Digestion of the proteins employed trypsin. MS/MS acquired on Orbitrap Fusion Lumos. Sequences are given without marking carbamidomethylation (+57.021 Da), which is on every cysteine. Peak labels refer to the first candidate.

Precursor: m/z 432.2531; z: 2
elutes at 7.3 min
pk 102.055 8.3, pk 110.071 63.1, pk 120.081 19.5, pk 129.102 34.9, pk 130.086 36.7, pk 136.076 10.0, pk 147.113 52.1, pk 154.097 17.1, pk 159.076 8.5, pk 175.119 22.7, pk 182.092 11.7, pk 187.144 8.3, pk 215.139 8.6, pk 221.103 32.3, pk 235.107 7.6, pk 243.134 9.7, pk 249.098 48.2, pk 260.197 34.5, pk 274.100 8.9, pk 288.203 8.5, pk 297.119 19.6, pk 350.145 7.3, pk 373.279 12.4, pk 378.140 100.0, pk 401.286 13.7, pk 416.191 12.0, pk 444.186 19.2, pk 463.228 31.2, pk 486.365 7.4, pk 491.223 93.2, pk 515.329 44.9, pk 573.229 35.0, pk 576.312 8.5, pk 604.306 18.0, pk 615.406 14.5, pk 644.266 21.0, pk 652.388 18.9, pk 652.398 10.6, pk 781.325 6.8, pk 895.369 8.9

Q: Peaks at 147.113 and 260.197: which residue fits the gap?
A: The distance between the peaks is 113.084, which fits the residue mass of leucine or isoleucine (L/I), 113.084.

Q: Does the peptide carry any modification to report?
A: Yes. To report: cyclisation to pyroglutamate on the N-terminus.

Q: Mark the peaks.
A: 102.06 [E immonium], 110.07 [H immonium], 129.10 [y1-H2O], 130.09 [y1-NH3], 147.11 [y1], 215.14 [int(EI-CO)], 221.10 [a2], 243.13 [int(EI)], 249.10 [b2], 260.20 [y2], 350.15 [a3], 373.28 [y3], 378.14 [b3], 463.23 [a4], 486.37 [y4], 491.22 [b4], 576.31 [a5], 604.31 [b5], 615.41 [y5]

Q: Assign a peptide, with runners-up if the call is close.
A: (-17.03)-QHEIILK
Conf.: 99%
Other candidates: none close

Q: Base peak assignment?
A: m/z 378.140 is identified as b3, representing the first 3 residues (QHE), charge 1+.

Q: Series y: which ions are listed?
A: y1, y2, y3, y4 and y5.